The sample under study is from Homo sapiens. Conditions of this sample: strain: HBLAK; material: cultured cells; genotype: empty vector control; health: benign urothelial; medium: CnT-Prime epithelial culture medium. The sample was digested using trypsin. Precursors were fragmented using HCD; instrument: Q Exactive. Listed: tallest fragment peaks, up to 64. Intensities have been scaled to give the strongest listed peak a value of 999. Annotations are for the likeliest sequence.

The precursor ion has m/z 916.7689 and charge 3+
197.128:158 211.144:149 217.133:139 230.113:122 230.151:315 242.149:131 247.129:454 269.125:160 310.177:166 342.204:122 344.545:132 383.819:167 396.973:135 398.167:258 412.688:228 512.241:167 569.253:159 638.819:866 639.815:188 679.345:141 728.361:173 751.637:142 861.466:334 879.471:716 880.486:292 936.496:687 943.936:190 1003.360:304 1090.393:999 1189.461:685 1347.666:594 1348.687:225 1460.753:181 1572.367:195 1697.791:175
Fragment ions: 310.177 = y(2) +YK | 512.241 = y(4) +SD | 569.253 = y(5) +G | 1003.360 = y(9) | 1090.393 = y(10) +S | 1189.461 = y(11) +V | 879.471 = b(6) | 936.496 = b(7) +G | 638.819 = b(10)++ +PNE | 1347.666 = b(11) +A | 1460.753 = b(12) +L | 861.466 = b(6)-H2O | 269.125 = int. GPN | 398.167 = int. GPNE
Candidate peptides:
1. (myr)-GNC(cam)HTVGPNEALVVSGGC(cam)C(cam)GSDYK	30%
2. another sequence or form	70%